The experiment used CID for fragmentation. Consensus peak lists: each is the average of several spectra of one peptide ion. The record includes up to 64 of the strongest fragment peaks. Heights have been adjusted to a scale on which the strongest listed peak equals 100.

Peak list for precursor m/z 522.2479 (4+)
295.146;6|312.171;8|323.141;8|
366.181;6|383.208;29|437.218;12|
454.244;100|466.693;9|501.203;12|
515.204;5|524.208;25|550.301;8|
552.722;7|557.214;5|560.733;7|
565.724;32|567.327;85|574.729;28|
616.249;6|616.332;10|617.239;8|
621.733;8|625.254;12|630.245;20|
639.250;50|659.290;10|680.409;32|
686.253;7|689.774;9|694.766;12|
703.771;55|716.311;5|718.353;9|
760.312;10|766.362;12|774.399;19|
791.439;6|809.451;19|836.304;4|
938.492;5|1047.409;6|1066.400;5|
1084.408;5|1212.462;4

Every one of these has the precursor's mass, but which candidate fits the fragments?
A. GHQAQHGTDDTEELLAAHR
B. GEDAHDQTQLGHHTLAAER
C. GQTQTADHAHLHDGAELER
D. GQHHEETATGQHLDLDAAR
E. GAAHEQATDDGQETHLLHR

A
Matches (b and y ions) = 17 for A, 1 for B, 0 for C, 1 for D and 2 for E.

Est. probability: 0.99
Matched peaks: a3 295.146 | y2 312.171 | b3 323.141 | y3-NH3 366.181 | y3 383.208 | y4-NH3 437.218 | y4 454.244 | b9^2+ 466.693 | b10-H2O^2+ 515.204 | b10^2+ 524.208 | y5-NH3 550.301 | b11-H2O^2+ 565.724 | y5 567.327 | b11^2+ 574.729 | b12-H2O^2+ 630.245 | b12^2+ 639.250 | b6 659.290 | y6 680.409 | b13-H2O^2+ 694.766 | b13^2+ 703.771 | b7 716.311 | b14^2+ 760.312 | y7-H2O 791.439 | y7 809.451 | y8 938.492 | b10 1047.409